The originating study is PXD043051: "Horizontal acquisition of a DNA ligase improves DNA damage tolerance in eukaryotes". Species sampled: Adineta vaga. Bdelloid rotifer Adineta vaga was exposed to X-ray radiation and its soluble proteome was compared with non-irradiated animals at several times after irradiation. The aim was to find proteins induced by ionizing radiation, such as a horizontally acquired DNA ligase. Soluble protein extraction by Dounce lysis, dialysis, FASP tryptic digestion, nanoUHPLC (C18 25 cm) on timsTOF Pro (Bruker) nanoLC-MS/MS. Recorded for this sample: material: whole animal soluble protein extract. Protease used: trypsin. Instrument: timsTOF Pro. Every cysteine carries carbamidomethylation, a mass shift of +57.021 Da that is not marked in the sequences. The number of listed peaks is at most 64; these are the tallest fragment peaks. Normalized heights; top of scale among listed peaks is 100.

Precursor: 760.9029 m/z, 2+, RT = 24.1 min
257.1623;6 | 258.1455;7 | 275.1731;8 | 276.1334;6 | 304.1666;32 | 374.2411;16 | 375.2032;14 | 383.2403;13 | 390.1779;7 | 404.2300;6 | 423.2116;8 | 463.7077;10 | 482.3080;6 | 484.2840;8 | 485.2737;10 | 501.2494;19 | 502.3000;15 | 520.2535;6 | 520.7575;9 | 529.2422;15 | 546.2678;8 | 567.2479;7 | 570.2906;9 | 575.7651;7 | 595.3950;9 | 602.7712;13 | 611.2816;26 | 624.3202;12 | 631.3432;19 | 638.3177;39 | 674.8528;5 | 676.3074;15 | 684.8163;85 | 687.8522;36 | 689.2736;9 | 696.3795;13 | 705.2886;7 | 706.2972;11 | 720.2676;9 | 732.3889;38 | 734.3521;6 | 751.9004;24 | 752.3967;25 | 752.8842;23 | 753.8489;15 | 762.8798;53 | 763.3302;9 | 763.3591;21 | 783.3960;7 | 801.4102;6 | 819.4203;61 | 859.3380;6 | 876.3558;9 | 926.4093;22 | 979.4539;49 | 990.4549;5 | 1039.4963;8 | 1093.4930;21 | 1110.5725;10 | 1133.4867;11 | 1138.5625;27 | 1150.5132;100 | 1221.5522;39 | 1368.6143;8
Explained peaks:
383.2403: y3
482.3080: y4
595.3950: y5
696.3795: y12(2+)
423.2116: b3
520.2535: b4
926.4093: b8
463.7077: b8(2+)
1039.4963: b9
1138.5625: b10
638.3177: b11(2+)
687.8522: b12(2+)
1110.5725: a10
751.9004: prec-H2O(2+)
752.3967: prec-NH3(2+)
Rank 1: ERHPGSFDIVHVK
P(correct): 99%
Mods: none
Monoisotopic mass: 1519.7896 Da
Precursor error: +1.1 ppm
Bond coverage: 8 of 12
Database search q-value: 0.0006
Observed mass: 1519.791 Da